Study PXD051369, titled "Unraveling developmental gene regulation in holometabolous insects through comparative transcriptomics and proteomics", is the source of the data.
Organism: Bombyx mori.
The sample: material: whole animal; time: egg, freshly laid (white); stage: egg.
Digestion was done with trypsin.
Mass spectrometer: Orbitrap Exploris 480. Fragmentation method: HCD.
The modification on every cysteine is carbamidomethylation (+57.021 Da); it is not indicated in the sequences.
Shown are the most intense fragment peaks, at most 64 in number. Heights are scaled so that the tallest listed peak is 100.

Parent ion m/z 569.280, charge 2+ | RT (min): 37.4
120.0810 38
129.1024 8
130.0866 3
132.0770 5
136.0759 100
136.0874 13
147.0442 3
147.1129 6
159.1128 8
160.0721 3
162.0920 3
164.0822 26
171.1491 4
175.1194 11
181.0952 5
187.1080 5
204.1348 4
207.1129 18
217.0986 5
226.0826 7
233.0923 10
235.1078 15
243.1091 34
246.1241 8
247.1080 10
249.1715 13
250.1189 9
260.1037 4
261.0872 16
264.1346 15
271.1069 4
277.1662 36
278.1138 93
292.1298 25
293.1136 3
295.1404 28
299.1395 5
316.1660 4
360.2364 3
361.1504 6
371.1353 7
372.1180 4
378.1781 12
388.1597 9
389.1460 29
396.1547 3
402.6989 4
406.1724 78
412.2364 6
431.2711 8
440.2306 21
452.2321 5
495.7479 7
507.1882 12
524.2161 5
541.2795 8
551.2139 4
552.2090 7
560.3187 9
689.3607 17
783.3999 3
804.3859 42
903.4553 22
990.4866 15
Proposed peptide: FSVDEEAGKR, 99%
Matched intensity: 23%
Measured neutral mass: 1136.545 Da
Order not fixed by the main ion series: G8-K9
Peak labels: imm(F) 120.0810 | y1 175.1194 | a2 207.1129 | b2-18 217.0986 | b2 235.1078 | b3-18 316.1660 | y3 360.2364 | y7^2 402.6989 | y4 431.2711 | y8^2 452.2321 | y9^2 495.7479 | y5 560.3187 | y6 689.3607 | y7 804.3859 | y8 903.4553 | y9 990.4866